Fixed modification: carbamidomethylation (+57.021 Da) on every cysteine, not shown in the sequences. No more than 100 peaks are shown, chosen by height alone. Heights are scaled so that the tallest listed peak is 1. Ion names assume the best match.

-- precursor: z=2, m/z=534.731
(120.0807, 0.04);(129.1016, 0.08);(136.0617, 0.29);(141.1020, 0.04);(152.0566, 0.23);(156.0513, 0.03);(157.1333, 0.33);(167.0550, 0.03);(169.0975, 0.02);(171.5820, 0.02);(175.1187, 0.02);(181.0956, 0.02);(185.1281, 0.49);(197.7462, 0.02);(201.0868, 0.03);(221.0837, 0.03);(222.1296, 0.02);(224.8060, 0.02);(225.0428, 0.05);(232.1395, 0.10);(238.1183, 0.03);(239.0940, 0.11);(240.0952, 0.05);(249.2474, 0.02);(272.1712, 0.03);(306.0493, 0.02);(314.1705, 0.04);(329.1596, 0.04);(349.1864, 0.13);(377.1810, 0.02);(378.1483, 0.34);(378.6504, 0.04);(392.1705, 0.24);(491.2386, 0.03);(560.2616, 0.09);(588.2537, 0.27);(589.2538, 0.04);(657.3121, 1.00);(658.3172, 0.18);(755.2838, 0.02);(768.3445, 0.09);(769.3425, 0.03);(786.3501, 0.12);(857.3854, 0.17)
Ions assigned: y1+ +R at 175.1187, y2+ +G at 232.1395, y3+ +C at 392.1705, y4+ +V at 491.2386, y6+ +PS[Phospho] at 755.2838, y6++ at 378.1483, b2+ +IA at 185.1281, b3+ +E at 314.1705, y5-H3PO4+ at 560.2616, y6-H3PO4+ at 657.3121, y6-H3PO4++ at 329.1596, y7-H3PO4+ at 786.3501, y8-H3PO4+ at 857.3854, a2+ at 157.1333, int AE at 201.0868, y6++ iso1 at 378.6504, y6-H3PO4+ iso1 at 658.3172
Best hit: IAEPS[Phospho]VCGR
Reliability: very strong, 99%
PTMs: phosphorylation on S5
Theoretical neutral mass: 1067.4471 Da
Explained intensity: 65%
Backbone bonds with an ion: 6 of 8
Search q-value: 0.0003
Protein's organism: Homo sapiens
Observed mass: 1067.447 Da
Order taken from the database: I1-A2, P4-S5

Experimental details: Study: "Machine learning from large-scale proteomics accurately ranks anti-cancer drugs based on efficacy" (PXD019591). Source organism: Homo sapiens. Sample details: material: cancer cell line. The protein sample was treated with trypsin for digestion. Fragment spectra were generated by HCD and measured on Q Exactive Plus.